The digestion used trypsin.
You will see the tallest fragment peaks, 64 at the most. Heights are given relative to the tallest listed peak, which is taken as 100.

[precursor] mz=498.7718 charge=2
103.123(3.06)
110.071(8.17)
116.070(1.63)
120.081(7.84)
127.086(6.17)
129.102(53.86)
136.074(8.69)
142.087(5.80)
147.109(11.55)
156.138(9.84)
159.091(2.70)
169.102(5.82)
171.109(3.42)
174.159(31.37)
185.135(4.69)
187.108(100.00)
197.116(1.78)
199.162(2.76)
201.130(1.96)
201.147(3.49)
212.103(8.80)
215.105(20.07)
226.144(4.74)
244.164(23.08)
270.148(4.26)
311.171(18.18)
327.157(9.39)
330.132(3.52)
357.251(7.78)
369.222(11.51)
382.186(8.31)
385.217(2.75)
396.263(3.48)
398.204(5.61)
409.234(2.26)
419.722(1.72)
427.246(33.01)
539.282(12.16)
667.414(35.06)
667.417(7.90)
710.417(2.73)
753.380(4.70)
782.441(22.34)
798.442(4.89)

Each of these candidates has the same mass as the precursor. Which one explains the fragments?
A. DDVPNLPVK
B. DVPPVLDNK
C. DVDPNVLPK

The answer is C, DVDPNVLPK.

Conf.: 0.95
Ion assignments:
mz,ion
187.108,a2
129.102,y1-H2O
667.414,y6
244.164,y2
782.441,y7
215.105,b2
311.171,internal PNV
212.103,internal PN
357.251,y3
753.380,b7
330.132,b3